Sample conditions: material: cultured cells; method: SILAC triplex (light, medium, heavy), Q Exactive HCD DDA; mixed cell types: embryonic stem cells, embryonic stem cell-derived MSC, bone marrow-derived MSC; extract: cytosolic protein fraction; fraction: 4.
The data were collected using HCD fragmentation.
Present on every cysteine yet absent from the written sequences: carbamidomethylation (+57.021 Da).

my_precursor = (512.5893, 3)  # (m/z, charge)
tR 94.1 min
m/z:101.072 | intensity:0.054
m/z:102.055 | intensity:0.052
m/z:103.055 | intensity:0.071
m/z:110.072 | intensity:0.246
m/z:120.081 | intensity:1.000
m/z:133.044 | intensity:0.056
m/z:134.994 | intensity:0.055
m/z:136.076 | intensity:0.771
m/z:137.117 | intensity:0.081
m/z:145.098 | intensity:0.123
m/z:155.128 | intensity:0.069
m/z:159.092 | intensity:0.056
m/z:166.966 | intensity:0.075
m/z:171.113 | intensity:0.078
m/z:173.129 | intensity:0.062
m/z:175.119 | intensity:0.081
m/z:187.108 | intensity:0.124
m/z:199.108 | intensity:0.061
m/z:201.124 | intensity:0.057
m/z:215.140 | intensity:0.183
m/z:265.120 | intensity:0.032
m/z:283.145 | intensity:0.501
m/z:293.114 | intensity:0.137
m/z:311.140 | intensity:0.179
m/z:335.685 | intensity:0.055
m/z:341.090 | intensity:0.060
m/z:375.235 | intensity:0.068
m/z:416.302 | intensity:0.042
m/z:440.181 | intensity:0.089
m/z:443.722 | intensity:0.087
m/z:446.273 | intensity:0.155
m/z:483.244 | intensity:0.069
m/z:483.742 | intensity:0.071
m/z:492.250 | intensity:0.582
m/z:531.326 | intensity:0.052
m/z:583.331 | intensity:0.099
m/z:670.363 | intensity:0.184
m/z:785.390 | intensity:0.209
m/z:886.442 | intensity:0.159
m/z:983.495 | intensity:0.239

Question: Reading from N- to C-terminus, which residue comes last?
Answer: It is arginine (R).

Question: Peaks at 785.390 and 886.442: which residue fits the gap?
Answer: Between the peaks lies a gap of 101.052, matching threonine (T), for which the residue mass is 101.048.

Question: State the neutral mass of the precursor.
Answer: Subtract 1.00728 from the m/z and multiply the result by 3: 1534.746 Da.

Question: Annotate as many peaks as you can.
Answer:
m/z 102.055: Imm-E
m/z 110.072: Imm-H
m/z 120.081: Imm-F
m/z 136.076: Imm-Y
m/z 171.113: int PT-CO
m/z 173.129: int SL-CO
m/z 175.119: y(1)+
m/z 199.108: int PT
m/z 201.124: int SL
m/z 265.120: int YE-CO
m/z 283.145: a(2)+
m/z 293.114: int YE
m/z 311.140: b(2)+
m/z 335.685: y(6)++
m/z 375.235: y(3)+
m/z 440.181: b(3)+
m/z 443.722: y(8)++
m/z 446.273: y(4)+
m/z 483.244: y(9)-H2O++
m/z 483.742: y(9)-H2O++ isotope
m/z 492.250: y(9)++
m/z 583.331: y(5)+
m/z 670.363: y(6)+
m/z 785.390: y(7)+
m/z 886.442: y(8)+
m/z 983.495: y(9)+

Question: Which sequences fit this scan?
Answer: FYELPTDSHASLR (prob. 0.99)